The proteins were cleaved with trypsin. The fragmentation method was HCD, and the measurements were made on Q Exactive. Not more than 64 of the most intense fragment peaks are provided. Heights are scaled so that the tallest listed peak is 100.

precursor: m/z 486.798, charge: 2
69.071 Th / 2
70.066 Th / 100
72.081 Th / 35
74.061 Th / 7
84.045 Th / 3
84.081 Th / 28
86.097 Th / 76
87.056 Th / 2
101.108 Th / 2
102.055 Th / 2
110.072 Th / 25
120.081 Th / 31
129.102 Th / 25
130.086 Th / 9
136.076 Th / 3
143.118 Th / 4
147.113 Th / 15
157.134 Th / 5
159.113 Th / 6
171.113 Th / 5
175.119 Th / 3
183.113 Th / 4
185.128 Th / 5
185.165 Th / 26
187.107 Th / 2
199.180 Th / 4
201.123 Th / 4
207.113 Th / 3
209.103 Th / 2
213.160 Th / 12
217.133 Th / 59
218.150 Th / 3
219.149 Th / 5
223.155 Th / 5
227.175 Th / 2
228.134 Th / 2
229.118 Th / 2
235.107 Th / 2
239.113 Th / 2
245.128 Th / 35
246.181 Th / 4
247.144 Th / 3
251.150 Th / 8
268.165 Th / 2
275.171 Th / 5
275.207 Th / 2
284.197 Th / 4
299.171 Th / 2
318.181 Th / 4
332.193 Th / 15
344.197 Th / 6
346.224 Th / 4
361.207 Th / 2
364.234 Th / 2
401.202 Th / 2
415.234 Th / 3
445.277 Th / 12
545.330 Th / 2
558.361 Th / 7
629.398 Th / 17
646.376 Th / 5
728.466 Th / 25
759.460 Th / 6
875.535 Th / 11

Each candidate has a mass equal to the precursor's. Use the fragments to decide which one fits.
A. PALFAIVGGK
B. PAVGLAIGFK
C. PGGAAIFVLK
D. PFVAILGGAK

D
Ion types: b and y; matched: 2 for A, 3 for B, 2 for C and 12 for D.

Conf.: 99%
Ions assigned: imm P at 70.066; imm V at 72.081; imm K-NH3 at 84.081; imm L/I at 86.097; imm K at 101.108; imm F at 120.081; y1-H2O at 129.102; y1-NH3 at 130.086; int VA-CO at 143.118; y1 at 147.113; int AI-CO at 157.134; int VA at 171.113; int AI at 185.128; int IL-CO at 199.180; y2-NH3 at 201.123; a2 at 217.133; y2 at 218.150; int FV-CO at 219.149; int IL at 227.175; int LGG at 228.134; b2 at 245.128; int FV at 247.144; y3 at 275.171; int VAI at 284.197; int LGGA at 299.171; int FVA at 318.181; y4 at 332.193; b3 at 344.197; b4 at 415.234; y5 at 445.277; y6 at 558.361; y7 at 629.398; y8 at 728.466; y9 at 875.535